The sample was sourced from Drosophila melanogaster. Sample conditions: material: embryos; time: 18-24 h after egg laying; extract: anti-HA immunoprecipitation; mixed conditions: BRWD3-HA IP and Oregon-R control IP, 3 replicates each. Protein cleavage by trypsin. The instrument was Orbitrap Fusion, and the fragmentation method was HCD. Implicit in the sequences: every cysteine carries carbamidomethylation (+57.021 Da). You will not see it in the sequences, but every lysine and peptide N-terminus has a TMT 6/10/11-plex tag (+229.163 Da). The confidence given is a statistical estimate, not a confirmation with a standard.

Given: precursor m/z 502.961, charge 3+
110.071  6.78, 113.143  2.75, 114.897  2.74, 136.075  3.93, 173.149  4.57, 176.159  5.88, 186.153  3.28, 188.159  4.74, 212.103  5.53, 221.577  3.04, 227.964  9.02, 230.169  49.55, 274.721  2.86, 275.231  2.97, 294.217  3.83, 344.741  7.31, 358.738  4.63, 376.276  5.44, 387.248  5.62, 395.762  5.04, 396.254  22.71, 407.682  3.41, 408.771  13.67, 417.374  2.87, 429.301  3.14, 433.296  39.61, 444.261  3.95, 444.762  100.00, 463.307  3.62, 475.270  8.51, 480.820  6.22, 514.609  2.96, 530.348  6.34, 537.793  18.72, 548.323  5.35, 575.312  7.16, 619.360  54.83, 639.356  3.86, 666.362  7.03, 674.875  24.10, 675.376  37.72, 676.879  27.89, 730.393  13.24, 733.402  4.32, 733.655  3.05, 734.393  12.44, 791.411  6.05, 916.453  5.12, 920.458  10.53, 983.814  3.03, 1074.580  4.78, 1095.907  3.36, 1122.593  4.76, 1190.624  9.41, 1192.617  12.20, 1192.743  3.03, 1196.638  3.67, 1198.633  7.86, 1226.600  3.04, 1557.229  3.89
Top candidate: KEGN(+0.98)ADGK - very strong, 99%
Formula: C56[13C]12H114N13[15N]3O21
Bond coverage: 7 of 7
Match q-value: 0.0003
From protein: Elongation factor 1-alpha 1 (eEF1alpha1, P08736)
Residues: 219-226
Observed mass: 1505.861 Da
Assignments: 230.169 -> cleaved tag, 294.217 -> b1++, 358.738 -> b2++, 376.276 -> y1, 387.248 -> b3++, 433.296 -> y2, 444.762 -> b4++, 537.793 -> b6++, 548.323 -> y3, 619.360 -> y4, 734.393 -> y5, 791.411 -> y6, 920.458 -> y7, 1074.580 -> b6